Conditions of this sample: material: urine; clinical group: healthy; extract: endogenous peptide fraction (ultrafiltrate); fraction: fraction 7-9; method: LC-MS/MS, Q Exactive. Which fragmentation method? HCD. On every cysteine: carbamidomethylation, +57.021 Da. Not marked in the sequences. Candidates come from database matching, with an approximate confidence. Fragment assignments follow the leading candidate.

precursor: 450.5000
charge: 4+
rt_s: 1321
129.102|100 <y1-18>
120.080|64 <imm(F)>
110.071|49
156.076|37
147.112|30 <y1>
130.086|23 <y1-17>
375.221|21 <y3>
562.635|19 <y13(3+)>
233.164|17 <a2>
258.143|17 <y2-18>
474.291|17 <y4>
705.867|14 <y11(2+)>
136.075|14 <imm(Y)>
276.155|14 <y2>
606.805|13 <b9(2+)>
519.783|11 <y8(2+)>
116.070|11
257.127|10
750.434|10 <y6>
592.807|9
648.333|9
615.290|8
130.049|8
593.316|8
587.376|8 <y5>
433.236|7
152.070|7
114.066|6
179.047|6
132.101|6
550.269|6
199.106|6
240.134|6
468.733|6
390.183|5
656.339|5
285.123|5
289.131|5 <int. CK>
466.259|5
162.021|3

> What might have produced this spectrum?
IFKKEDCKYIVVEK - near certain

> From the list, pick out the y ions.
y1, y2, y3, y4, y5, y6, y8, y11 and y13.

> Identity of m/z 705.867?
m/z 705.867 corresponds to y11(2+), i.e. the last 11 residues (KEDCKYIVVEK), charge 2+.

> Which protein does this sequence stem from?
Beta-microseminoprotein (MSMB, P08118), residues 87 to 100.